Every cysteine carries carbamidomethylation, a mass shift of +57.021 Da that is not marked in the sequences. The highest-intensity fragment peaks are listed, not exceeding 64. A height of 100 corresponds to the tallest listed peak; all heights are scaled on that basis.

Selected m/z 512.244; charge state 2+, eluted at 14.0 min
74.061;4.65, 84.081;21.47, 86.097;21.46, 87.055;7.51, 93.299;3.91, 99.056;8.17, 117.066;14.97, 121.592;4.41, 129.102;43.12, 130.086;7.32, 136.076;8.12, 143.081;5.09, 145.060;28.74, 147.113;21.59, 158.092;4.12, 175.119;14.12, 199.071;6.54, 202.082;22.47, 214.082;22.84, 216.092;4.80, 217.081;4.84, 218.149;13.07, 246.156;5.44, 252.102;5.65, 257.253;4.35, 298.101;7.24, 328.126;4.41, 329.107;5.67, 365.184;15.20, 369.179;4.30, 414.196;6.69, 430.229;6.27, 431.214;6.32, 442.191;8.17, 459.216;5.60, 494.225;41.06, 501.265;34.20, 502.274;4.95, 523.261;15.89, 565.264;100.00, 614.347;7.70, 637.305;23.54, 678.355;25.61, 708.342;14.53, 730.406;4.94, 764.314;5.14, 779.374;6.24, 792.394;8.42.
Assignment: GSSNLAEM[Oxidation]AK, 99%
Monoisotopic mass: 1022.4703 Da; Share of listed intensity explained: 74%; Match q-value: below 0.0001; Species: Nasonia vitripennis; Residues the ladder does not order: G1-S2
Labelled peaks:
m/z 84.081: K-NH3 immonium
m/z 86.097: L/I immonium
m/z 87.055: N immonium
m/z 117.066: a2
m/z 129.102: y1-H2O
m/z 130.086: y1-NH3
m/z 145.060: b2
m/z 147.113: y1
m/z 202.082: int SN
m/z 214.082: b3-H2O
m/z 218.149: y2
m/z 328.126: b4-H2O
m/z 329.107: b4-NH3
m/z 365.184: y3
m/z 430.229: y4-CH4SO
m/z 431.214: y8-H2O++
m/z 442.191: b5-NH3
m/z 459.216: b5
m/z 494.225: y4
m/z 501.265: y5-CH4SO
m/z 565.264: y5
m/z 614.347: y6-CH4SO
m/z 678.355: y6
m/z 792.394: y7
Looks chimeric with: EDAANNYAR [z=2] - y1 175.119, y2 246.156, y4 523.261, y5 637.305, y6 708.342, y7 779.374

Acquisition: Sample origin: Nasonia vitripennis. The digest was prepared with trypsin. What were the spectra measured on? Q Exactive HF.